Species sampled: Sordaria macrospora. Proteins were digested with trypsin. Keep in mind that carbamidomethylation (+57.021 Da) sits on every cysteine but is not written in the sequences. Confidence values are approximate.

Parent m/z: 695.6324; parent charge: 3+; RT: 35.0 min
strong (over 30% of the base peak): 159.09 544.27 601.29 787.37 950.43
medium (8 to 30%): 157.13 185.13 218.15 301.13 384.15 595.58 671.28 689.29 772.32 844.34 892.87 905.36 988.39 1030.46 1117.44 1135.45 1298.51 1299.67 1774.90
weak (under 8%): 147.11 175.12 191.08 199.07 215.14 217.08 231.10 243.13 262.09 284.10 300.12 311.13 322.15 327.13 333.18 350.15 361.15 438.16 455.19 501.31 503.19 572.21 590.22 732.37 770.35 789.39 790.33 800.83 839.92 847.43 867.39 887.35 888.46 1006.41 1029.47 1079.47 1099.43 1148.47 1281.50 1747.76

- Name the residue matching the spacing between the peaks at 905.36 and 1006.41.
  Difference 101.05, in line with threonine (T) (residue mass 101.05).

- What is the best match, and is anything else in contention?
  1. YHSDSVTDTEYWGPNDAK (0.99)

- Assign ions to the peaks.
  y2+ (218.15); y3+ (333.18); y5+ (544.27); y6+ (601.29); y7+ (787.37); y8+ (950.43); y9+ (1079.47); b2+ (301.13); b4+ (503.19); b5+ (590.22); b6+ (689.29); b7+ (790.33); b8+ (905.36); b9+ (1006.41); b10+ (1135.45); b11+ (1298.51); y7-NH3+ (770.35); b5-H2O+ (572.21); b6-H2O+ (671.28); b7-H2O+ (772.32); b8-H2O+ (887.35); b9-H2O+ (988.39); b10-H2O+ (1117.44); TD-H2O internal (199.07); TD internal (217.08); TE internal (231.10); YW-CO internal (322.15); PND internal (327.13); YW internal (350.15); GPND internal (384.15); imm W (159.09)